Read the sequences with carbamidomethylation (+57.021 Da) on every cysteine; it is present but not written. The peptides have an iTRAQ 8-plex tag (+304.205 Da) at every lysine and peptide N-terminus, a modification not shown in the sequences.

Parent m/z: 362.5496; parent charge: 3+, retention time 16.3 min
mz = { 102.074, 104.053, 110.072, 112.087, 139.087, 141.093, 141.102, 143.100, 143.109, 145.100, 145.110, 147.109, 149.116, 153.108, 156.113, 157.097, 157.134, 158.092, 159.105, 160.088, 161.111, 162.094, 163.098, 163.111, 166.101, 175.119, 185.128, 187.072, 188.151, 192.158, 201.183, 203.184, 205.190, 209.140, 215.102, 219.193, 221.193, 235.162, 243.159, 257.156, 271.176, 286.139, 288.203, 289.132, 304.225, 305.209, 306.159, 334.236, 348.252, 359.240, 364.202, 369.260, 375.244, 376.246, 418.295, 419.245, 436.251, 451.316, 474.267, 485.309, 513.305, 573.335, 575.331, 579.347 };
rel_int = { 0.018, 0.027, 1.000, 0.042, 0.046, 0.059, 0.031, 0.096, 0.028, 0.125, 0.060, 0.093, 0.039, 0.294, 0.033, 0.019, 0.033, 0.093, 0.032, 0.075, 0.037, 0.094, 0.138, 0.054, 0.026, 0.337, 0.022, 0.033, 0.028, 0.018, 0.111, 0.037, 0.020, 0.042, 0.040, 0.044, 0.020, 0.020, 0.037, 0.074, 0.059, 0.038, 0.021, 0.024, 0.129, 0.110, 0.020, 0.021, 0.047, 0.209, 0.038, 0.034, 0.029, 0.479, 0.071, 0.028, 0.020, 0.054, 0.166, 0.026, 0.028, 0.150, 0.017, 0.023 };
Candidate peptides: {"AHVDALR": "99%"}
Modified residues: only the fixed ones
Formula: C40[13C]7H80N15[15N]O13
Calculated monoisotopic mass: 1084.6296 Da
Explained intensity: 55%
Order not fixed by the main ion series: none
Peak annotations:
| m/z | ion |
|---|---|
| 110.072 | Imm-H |
| 112.087 | Imm-R-NH3 |
| 157.134 | AL-CO internal |
| 158.092 | y1-NH3 |
| 175.119 | y1 |
| 185.128 | AL internal |
| 187.072 | DA internal |
| 215.102 | VD internal |
| 257.156 | b2++ |
| 271.176 | y2-NH3 |
| 286.139 | VDA internal |
| 288.203 | y2 |
| 348.252 | a1 |
| 359.240 | y3 |
| 364.202 | b4++ |
| 376.246 | b1 |
| 474.267 | y4 |
| 485.309 | a2 |
| 513.305 | b2 |
| 573.335 | y5 |

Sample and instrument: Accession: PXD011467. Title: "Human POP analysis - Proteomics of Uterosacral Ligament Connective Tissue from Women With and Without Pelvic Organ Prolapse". Sample origin: Homo sapiens. Tissue ground in liquid nitrogen, extracted in SDS/DTT/Tris buffer at 95 °C with sonication, tryptic digestion, iTRAQ labelling, LC-MS/MS on a Q Exactive. Recorded for this sample: material: uterosacral ligament connective tissue. Proteolysis: trypsin. Mass spectrometer: Q Exactive.